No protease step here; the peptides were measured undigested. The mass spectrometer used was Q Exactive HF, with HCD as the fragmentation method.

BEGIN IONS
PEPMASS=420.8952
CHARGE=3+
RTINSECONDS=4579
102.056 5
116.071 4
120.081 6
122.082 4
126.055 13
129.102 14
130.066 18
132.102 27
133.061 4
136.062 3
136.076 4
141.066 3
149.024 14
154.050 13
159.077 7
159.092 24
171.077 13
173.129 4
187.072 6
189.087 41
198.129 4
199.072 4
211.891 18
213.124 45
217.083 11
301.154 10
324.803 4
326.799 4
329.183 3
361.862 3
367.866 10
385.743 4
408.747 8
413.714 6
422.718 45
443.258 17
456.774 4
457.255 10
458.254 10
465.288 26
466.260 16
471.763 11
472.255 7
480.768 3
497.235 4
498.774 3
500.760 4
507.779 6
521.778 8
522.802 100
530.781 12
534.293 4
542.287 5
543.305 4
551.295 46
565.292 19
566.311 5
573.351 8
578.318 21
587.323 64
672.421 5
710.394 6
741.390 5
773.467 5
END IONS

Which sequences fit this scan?
SEDRTVRVWL
Est. probability: 99%
Not ruled out: none

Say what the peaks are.
- 132.102: y1+ +L
- 573.351: y4+ +RVW
- 672.421: y5+ +V
- 773.467: y6+ +T
- 465.288: y7++ +R
- 522.802: y8++ +D
- 587.323: y9++ +E
- 217.083: b2+ +SE
- 422.718: b7++
- 472.255: b8++ +V
- 565.292: b9++ +W
- 456.774: y7-NH3++
- 578.318: y9-H2O++
- 199.072: b2-H2O+
- 413.714: b7-H2O++
- 189.087: a2+
- 102.056: imm(E)
- 159.092: imm(W)

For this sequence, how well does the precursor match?
Using the theoretical m/z of 420.8947, one obtains an error of +1.2 ppm.

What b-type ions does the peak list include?
b2, b7, b8 and b9.

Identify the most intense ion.
The peak at m/z 522.802 comes from y8++, that is, the last 8 residues (DRTVRVWL), charge 2+.